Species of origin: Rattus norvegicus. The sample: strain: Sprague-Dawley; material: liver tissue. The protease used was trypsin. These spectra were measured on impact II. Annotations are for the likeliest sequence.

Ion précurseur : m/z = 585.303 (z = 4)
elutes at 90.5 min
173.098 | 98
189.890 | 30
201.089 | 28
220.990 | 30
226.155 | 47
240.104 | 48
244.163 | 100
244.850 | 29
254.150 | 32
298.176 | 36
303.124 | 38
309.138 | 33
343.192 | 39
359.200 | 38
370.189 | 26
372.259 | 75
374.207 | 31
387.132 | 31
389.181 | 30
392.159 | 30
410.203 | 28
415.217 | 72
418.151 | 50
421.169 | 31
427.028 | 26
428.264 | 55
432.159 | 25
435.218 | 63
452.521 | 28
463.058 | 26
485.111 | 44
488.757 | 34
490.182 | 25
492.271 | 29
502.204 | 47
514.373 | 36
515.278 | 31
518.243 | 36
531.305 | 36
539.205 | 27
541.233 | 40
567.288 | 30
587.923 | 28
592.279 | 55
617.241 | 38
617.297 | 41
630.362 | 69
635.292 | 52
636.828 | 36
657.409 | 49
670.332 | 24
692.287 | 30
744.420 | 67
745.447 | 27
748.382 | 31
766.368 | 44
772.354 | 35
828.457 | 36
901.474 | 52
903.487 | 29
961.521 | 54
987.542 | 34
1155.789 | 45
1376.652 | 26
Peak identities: 244.163 y2, 372.259 y3, 657.409 y5, 901.474 y7, 415.217 b4, 748.382 b7, 226.155 y2-18
Rank 1: TAIELGYLTAEQFDEWVKPK
Assignment confidence: very likely
Mods: none | Formula: C109H164N24O33 | Bonds covered: 6 of 19 | Taxon: Rattus norvegicus | Measured neutral mass: 2337.183 Da